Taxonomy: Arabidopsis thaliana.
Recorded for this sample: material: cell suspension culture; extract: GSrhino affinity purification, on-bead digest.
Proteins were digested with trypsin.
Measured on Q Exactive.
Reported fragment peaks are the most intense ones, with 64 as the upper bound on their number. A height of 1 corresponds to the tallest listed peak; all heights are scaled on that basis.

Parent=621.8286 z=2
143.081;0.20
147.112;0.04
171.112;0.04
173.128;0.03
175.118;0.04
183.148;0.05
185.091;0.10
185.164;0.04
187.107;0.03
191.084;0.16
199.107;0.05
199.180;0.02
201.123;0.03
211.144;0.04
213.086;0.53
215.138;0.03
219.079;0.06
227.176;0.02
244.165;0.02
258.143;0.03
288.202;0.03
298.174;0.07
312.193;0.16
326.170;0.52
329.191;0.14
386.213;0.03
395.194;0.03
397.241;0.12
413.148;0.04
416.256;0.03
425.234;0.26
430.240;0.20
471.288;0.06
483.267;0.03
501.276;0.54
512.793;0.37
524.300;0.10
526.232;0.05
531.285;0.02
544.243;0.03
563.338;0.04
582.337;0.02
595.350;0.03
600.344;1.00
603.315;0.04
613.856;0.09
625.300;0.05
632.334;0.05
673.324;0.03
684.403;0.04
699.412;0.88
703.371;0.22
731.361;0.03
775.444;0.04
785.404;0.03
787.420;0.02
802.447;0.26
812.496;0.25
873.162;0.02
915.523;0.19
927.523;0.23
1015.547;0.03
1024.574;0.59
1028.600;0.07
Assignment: SMPDIVVATPGR
Certainty: 0.99
Modified residues: none
Elemental formula: C53H91N15O17S
Calculated mass: 1241.6438 Da
Matched intensity: 69%
Bonds covered: 9 of 11
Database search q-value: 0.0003
Neutral mass: 1241.643 Da
Marked peaks:
int. VA 171.112
y_1 175.118
int. PD-CO 185.091
a_2 191.084
int. TP 199.107
int. PD 213.086
b_2 219.079
int. PDI 326.170
y_3 329.191
b_4-H2O 413.148
y_4 430.240
y_5-H2O 483.267
y_5 501.276
y_10^2 512.793
b_5-H2O 526.232
b_5 544.243
y_6-H2O 582.337
y_6 600.344
b_6-H2O 625.300
y_7 699.412
y_8 812.496
y_9 927.523
y_10 1024.574